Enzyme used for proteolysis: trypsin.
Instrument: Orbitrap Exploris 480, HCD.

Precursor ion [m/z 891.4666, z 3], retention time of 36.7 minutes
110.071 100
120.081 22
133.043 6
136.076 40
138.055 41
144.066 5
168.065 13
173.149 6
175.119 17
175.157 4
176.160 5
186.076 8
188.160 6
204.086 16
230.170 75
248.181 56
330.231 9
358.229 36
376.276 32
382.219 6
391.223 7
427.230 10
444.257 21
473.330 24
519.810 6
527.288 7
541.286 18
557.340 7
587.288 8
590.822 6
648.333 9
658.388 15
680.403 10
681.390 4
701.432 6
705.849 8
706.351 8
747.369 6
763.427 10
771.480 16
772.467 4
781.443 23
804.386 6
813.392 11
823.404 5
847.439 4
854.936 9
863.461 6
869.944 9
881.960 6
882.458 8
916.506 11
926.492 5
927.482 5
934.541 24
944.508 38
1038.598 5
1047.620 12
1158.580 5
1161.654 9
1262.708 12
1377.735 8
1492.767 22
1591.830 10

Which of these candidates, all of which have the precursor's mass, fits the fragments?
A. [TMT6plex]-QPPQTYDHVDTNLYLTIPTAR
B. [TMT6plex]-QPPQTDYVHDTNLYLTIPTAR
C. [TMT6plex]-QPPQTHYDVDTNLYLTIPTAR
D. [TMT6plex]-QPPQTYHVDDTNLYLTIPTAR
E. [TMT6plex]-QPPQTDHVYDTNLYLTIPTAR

[TMT6plex]-QPPQTYHVDDTNLYLTIPTAR, choice D.

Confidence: confident
Interpreted peaks:
110.071 H immonium
230.170 whole tag
136.076 Y immonium
944.508 b6
358.229 b1
934.541 y8
781.443 b5
1492.767 y13
444.257 y4
541.286 b7++
175.119 y1
771.480 y7
658.388 y6
1262.708 y11
1047.620 y9
813.392 b12++
916.506 a6
1591.830 y14
763.427 b5-H2O
680.403 b4
427.230 y4-NH3
330.231 a1
1161.654 y10
869.944 b13++
648.333 b9++
1377.735 y12
706.351 b10++ isotope
705.849 b10++
557.340 y5
747.369 b11-H2O++
590.822 b8++
804.386 b12-H2O++
927.482 b6-NH3
926.492 b6-H2O